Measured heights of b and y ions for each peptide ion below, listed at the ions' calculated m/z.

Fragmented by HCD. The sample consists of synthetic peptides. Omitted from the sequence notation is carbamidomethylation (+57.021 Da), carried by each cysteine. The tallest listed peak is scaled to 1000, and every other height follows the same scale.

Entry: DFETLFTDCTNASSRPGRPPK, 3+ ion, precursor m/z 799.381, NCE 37
```text
MZ: 147.113 | height: 50 | ann: y1+
MZ: 244.166 | height: 112 | ann: y2+
MZ: 263.103 | height: 517 | ann: b2+
MZ: 341.218 | height: 266 | ann: y3+
MZ: 392.145 | height: 195 | ann: b3+
MZ: 493.193 | height: 128 | ann: b4+
MZ: 526.802 | height: 47 | ann: y10++
MZ: 583.823 | height: 54 | ann: y11++
MZ: 606.277 | height: 31 | ann: b5+
MZ: 634.347 | height: 115 | ann: y12++
MZ: 651.394 | height: 222 | ann: y6+
MZ: 714.362 | height: 758 | ann: y13++
MZ: 771.876 | height: 348 | ann: y14++
MZ: 822.400 | height: 501 | ann: y15++
MZ: 895.934 | height: 1000 | ann: y16++
MZ: 952.476 | height: 282 | ann: y17++
MZ: 1003.000 | height: 260 | ann: y18++
MZ: 1067.521 | height: 111 | ann: y19++
```

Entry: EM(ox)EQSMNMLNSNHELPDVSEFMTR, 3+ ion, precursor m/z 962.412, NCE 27
```text
MZ: 175.119 | height: 132 | ann: y1+
MZ: 277.085 | height: 307 | ann: b2+
MZ: 541.253 | height: 139 | ann: y9++
MZ: 554.276 | height: 93 | ann: y4+
MZ: 770.350 | height: 210 | ann: y6+
MZ: 831.383 | height: 201 | ann: y14++
MZ: 869.419 | height: 229 | ann: y7+
MZ: 888.404 | height: 409 | ann: y15++
MZ: 944.947 | height: 373 | ann: y16++
MZ: 1010.467 | height: 297 | ann: y17++
MZ: 1067.488 | height: 592 | ann: y18++
MZ: 1081.498 | height: 961 | ann: y9+
MZ: 1133.008 | height: 522 | ann: y19++
MZ: 1176.525 | height: 1000 | ann: y20++
MZ: 1194.582 | height: 139 | ann: y10+
MZ: 1240.554 | height: 139 | ann: y21++
MZ: 1305.075 | height: 355 | ann: y22++
MZ: 1323.625 | height: 198 | ann: y11+
```

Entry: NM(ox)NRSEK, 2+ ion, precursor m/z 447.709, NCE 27
```text
MZ: 147.113 | height: 1000 | ann: y1+
MZ: 262.086 | height: 219 | ann: b2+
MZ: 276.155 | height: 102 | ann: y2+
MZ: 310.134 | height: 37 | ann: b5++
MZ: 317.169 | height: 35 | ann: y5++
MZ: 363.187 | height: 102 | ann: y3+
MZ: 374.656 | height: 96 | ann: b6++
MZ: 390.687 | height: 610 | ann: y6++
MZ: 519.289 | height: 83 | ann: y4+
MZ: 532.230 | height: 109 | ann: b4+
MZ: 619.262 | height: 117 | ann: b5+
MZ: 633.331 | height: 706 | ann: y5+
MZ: 748.304 | height: 878 | ann: b6+
MZ: 780.367 | height: 120 | ann: y6+
```

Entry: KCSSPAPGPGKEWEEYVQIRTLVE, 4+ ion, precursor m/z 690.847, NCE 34
```text
MZ: 148.060 | height: 1000 | ann: y1+
MZ: 247.129 | height: 207 | ann: y2+
MZ: 280.628 | height: 58 | ann: b5++
MZ: 289.133 | height: 48 | ann: b2+
MZ: 364.673 | height: 11 | ann: b7++
MZ: 376.165 | height: 26 | ann: b3+
MZ: 393.184 | height: 27 | ann: b8++
MZ: 463.197 | height: 179 | ann: b4+
MZ: 598.790 | height: 51 | ann: b12++
MZ: 617.362 | height: 165 | ann: y5+
MZ: 631.287 | height: 448 | ann: b6+
MZ: 691.830 | height: 38 | ann: b13++
MZ: 728.340 | height: 32 | ann: b7+
MZ: 730.446 | height: 190 | ann: y6+
MZ: 756.351 | height: 72 | ann: b14++
MZ: 767.376 | height: 72 | ann: b20+++
MZ: 785.361 | height: 73 | ann: b8+
MZ: 801.058 | height: 108 | ann: b21+++
MZ: 820.872 | height: 240 | ann: b15++
MZ: 824.752 | height: 16 | ann: y22+++
MZ: 838.753 | height: 98 | ann: b22+++
MZ: 858.504 | height: 311 | ann: y7+
MZ: 871.776 | height: 39 | ann: b23+++
MZ: 902.404 | height: 108 | ann: b16++
MZ: 911.473 | height: 47 | ann: y14++
MZ: 951.938 | height: 22 | ann: b17++
MZ: 957.573 | height: 81 | ann: y8+
MZ: 988.510 | height: 43 | ann: y16++
MZ: 1065.547 | height: 41 | ann: y18++
```

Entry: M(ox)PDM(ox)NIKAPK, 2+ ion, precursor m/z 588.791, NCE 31
```text
MZ: 147.113 | height: 249 | ann: y1+
MZ: 244.166 | height: 1000 | ann: y2+
MZ: 245.095 | height: 65 | ann: b2+
MZ: 315.203 | height: 462 | ann: y3+
MZ: 443.298 | height: 72 | ann: y4+
MZ: 466.747 | height: 134 | ann: y8++
MZ: 515.273 | height: 239 | ann: y9++
MZ: 817.460 | height: 83 | ann: y7+
MZ: 932.487 | height: 91 | ann: y8+
MZ: 933.417 | height: 219 | ann: b8+
MZ: 1029.540 | height: 78 | ann: y9+
```

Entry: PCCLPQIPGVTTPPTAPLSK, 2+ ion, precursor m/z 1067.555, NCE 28
```text
MZ: 234.145 | height: 26 | ann: y2+
MZ: 258.091 | height: 77 | ann: b2+
MZ: 418.121 | height: 272 | ann: b3+
MZ: 444.282 | height: 147 | ann: y4+
MZ: 531.205 | height: 545 | ann: b4+
MZ: 628.258 | height: 31 | ann: b5+
MZ: 713.419 | height: 39 | ann: y7+
MZ: 756.317 | height: 221 | ann: b6+
MZ: 802.456 | height: 80 | ann: y16++
MZ: 810.472 | height: 410 | ann: y8+
MZ: 869.401 | height: 682 | ann: b7+
MZ: 911.520 | height: 72 | ann: y9+
MZ: 1012.567 | height: 88 | ann: y10+
MZ: 1122.543 | height: 45 | ann: b10+
MZ: 1168.657 | height: 50 | ann: y12+
MZ: 1265.710 | height: 1000 | ann: y13+
MZ: 1378.794 | height: 55 | ann: y14+
MZ: 1603.905 | height: 412 | ann: y16+
MZ: 1690.829 | height: 33 | ann: b16+
```

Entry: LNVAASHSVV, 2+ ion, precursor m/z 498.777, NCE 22
```text
MZ: 118.086 | height: 206 | ann: y1+
MZ: 217.155 | height: 20 | ann: y2+
MZ: 228.134 | height: 1000 | ann: b2+
MZ: 304.187 | height: 11 | ann: y3+
MZ: 327.203 | height: 406 | ann: b3+
MZ: 335.680 | height: 5 | ann: y7++
MZ: 347.188 | height: 7 | ann: b7++
MZ: 385.214 | height: 80 | ann: y8++
MZ: 390.704 | height: 116 | ann: b8++
MZ: 398.240 | height: 109 | ann: b4+
MZ: 440.238 | height: 288 | ann: b9++
MZ: 441.246 | height: 31 | ann: y4+
MZ: 442.235 | height: 37 | ann: y9++
MZ: 469.277 | height: 37 | ann: b5+
MZ: 528.278 | height: 135 | ann: y5+
MZ: 556.309 | height: 4 | ann: b6+
MZ: 599.315 | height: 332 | ann: y6+
MZ: 670.352 | height: 674 | ann: y7+
MZ: 693.368 | height: 14 | ann: b7+
MZ: 769.420 | height: 501 | ann: y8+
MZ: 780.400 | height: 98 | ann: b8+
MZ: 879.468 | height: 203 | ann: b9+
MZ: 883.463 | height: 105 | ann: y9+
```

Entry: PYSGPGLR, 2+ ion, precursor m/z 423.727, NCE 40
```text
MZ: 175.119 | height: 481 | ann: y1+
MZ: 261.123 | height: 108 | ann: b2+
MZ: 288.203 | height: 23 | ann: y2+
MZ: 345.224 | height: 26 | ann: y3+
MZ: 442.277 | height: 128 | ann: y4+
MZ: 499.299 | height: 190 | ann: y5+
MZ: 586.331 | height: 1000 | ann: y6+
MZ: 749.394 | height: 613 | ann: y7+
```

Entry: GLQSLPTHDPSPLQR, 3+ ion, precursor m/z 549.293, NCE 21
```text
MZ: 171.113 | height: 253 | ann: b2+
MZ: 175.119 | height: 7 | ann: y1+
MZ: 257.161 | height: 80 | ann: y4++
MZ: 299.171 | height: 158 | ann: b3+
MZ: 300.677 | height: 2 | ann: y5++
MZ: 303.178 | height: 3 | ann: y2+
MZ: 349.203 | height: 39 | ann: y6++
MZ: 386.203 | height: 51 | ann: b4+
MZ: 406.717 | height: 6 | ann: y7++
MZ: 416.262 | height: 6 | ann: y3+
MZ: 417.727 | height: 2 | ann: b8++
MZ: 475.241 | height: 51 | ann: b9++
MZ: 475.246 | height: 51 | ann: y8++
MZ: 499.287 | height: 81 | ann: b5+
MZ: 513.314 | height: 125 | ann: y4+
MZ: 523.767 | height: 6 | ann: b10++
MZ: 525.770 | height: 21 | ann: y9++
MZ: 567.283 | height: 34 | ann: b11++
MZ: 574.296 | height: 1000 | ann: y10++
MZ: 596.340 | height: 2 | ann: b6+
MZ: 600.346 | height: 12 | ann: y5+
MZ: 630.838 | height: 167 | ann: y11++
MZ: 674.354 | height: 920 | ann: y12++
MZ: 697.388 | height: 104 | ann: b7+
MZ: 697.399 | height: 104 | ann: y6+
MZ: 738.384 | height: 493 | ann: y13++
MZ: 812.426 | height: 16 | ann: y7+
MZ: 949.474 | height: 12 | ann: b9+
MZ: 949.485 | height: 12 | ann: y8+
MZ: 1133.559 | height: 11 | ann: b11+
MZ: 1147.585 | height: 5 | ann: y10+
```

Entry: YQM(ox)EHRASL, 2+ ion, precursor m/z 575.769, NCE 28
```text
MZ: 219.134 | height: 37 | ann: y2+
MZ: 290.171 | height: 39 | ann: y3+
MZ: 292.129 | height: 599 | ann: b2+
MZ: 430.208 | height: 248 | ann: y7++
MZ: 431.187 | height: 180 | ann: b6++
MZ: 439.165 | height: 105 | ann: b3+
MZ: 446.272 | height: 247 | ann: y4+
MZ: 466.706 | height: 186 | ann: b7++
MZ: 494.237 | height: 319 | ann: y8++
MZ: 510.222 | height: 411 | ann: b8++
MZ: 583.331 | height: 443 | ann: y5+
MZ: 705.266 | height: 110 | ann: b5+
MZ: 712.374 | height: 382 | ann: y6+
MZ: 859.409 | height: 1000 | ann: y7+
MZ: 861.367 | height: 51 | ann: b6+
```

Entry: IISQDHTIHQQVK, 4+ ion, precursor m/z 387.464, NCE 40
```text
MZ: 147.113 | height: 1000 | ann: y1+
MZ: 246.181 | height: 482 | ann: y2+
MZ: 320.182 | height: 170 | ann: y5++
MZ: 374.240 | height: 132 | ann: y3+
MZ: 502.298 | height: 435 | ann: y4+
MZ: 639.357 | height: 601 | ann: y5+
MZ: 660.836 | height: 151 | ann: y11++
MZ: 752.441 | height: 215 | ann: y6+
MZ: 853.489 | height: 347 | ann: y7+
```

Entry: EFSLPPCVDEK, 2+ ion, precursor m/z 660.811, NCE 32
```text
MZ: 147.113 | height: 18 | ann: y1+
MZ: 276.155 | height: 39 | ann: y2+
MZ: 277.118 | height: 82 | ann: b2+
MZ: 364.150 | height: 90 | ann: b3+
MZ: 374.171 | height: 10 | ann: y6++
MZ: 391.182 | height: 18 | ann: y3+
MZ: 422.697 | height: 142 | ann: y7++
MZ: 490.251 | height: 15 | ann: y4+
MZ: 650.281 | height: 31 | ann: y5+
MZ: 747.334 | height: 166 | ann: y6+
MZ: 844.387 | height: 1000 | ann: y7+
MZ: 957.471 | height: 34 | ann: y8+
MZ: 1044.503 | height: 77 | ann: y9+
```

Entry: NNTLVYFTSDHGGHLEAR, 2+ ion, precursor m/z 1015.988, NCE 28
```text
MZ: 175.119 | height: 706 | ann: y1+
MZ: 229.093 | height: 1000 | ann: b2+
MZ: 246.156 | height: 644 | ann: y2+
MZ: 330.141 | height: 525 | ann: b3+
MZ: 443.225 | height: 561 | ann: b4+
MZ: 542.293 | height: 470 | ann: b5+
MZ: 876.443 | height: 928 | ann: y8+
MZ: 1078.502 | height: 551 | ann: y10+
MZ: 1326.619 | height: 879 | ann: y12+
MZ: 1489.682 | height: 869 | ann: y13+
```